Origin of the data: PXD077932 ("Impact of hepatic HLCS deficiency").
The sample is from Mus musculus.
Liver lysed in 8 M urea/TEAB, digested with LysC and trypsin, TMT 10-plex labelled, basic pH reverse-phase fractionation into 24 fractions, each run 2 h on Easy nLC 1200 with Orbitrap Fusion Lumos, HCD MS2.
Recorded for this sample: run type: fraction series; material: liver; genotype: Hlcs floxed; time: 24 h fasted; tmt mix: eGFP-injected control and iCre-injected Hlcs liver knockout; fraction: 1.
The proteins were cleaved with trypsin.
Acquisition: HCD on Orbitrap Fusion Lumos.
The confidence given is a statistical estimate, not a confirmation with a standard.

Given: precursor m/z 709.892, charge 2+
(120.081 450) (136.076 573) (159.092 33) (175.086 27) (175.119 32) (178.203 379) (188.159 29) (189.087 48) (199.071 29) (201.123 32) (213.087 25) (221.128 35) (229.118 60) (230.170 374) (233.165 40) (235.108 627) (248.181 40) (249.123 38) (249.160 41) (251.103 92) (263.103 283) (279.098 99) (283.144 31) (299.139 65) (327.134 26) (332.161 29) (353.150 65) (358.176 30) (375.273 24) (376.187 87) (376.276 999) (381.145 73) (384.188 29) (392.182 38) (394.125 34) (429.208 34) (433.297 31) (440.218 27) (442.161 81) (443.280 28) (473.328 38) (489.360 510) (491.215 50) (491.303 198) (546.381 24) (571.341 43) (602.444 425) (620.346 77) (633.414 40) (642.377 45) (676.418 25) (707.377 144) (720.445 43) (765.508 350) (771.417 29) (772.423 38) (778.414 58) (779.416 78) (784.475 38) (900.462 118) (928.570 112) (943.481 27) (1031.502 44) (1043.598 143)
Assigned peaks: 376.28 -> y1 | 489.36 -> y2 | 602.44 -> y3 | 765.51 -> y4 | 928.57 -> y5 | 1043.60 -> y6 | 263.10 -> b2 | 376.19 -> b3 | 491.22 -> b4 | 358.18 -> b3-H2O | 235.11 -> a2 | 201.12 -> int(ID-CO) | 229.12 -> int(ID) | 251.10 -> int(DY-CO) | 279.10 -> int(DY) | 299.14 -> int(YY-CO) | 327.13 -> int(YY) | 392.18 -> int(IDY) | 440.22 -> int(YYL) | 442.16 -> int(DYY) | 120.08 -> immonium F | 136.08 -> immonium Y | 230.17 -> intact tag
Best match: DFIDYYLIK(tmt) - 99%
Mods: a TMT 6/10/11-plex tag on K9; Molecular formula: C67[13C]4H104N11[15N]O18; Theoretical neutral mass: 1417.7696 Da; Intensity explained: 71%; Bonds covered: 7 of 8; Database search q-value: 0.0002